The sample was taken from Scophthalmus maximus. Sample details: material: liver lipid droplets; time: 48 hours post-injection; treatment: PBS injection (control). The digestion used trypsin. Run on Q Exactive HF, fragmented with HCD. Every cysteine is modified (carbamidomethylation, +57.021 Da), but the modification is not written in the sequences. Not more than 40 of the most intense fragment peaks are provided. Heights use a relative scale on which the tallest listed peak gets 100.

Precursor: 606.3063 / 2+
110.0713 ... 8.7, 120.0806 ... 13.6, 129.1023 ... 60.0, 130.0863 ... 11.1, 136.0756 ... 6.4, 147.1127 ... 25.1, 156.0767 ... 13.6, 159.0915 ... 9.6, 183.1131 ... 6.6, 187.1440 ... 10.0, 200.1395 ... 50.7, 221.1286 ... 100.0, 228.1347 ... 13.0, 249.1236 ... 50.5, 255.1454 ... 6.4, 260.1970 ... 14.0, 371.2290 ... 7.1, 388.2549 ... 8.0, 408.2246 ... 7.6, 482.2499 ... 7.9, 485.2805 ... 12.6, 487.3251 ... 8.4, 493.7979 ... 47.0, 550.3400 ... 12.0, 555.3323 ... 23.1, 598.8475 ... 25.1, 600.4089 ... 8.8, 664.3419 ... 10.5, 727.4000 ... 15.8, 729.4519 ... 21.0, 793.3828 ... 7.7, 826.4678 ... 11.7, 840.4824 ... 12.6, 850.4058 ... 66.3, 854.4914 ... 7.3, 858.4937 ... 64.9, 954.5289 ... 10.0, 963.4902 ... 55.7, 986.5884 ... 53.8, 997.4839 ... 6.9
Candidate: TFLGEQQNFK [confident]
PTMs: none
Calculated monoisotopic mass: 1210.5982 Da
Mass error: -0.2 ppm
Matched intensity: 46%
Backbone bonds with an ion: 6 of 9
Order taken from the database: T1-F2, N8-F9
Assigned peaks: a2 at 221.1286 | y7 at 850.4058 | y1-H2O at 129.1023 | y8 at 963.4902 | b2 at 249.1236 | y1 at 147.1127 | imm. F at 120.0806 | y1-NH3 at 130.0863 | y5 at 664.3419 | y8²⁺ at 482.2499 | y6 at 793.3828 | y3 at 408.2246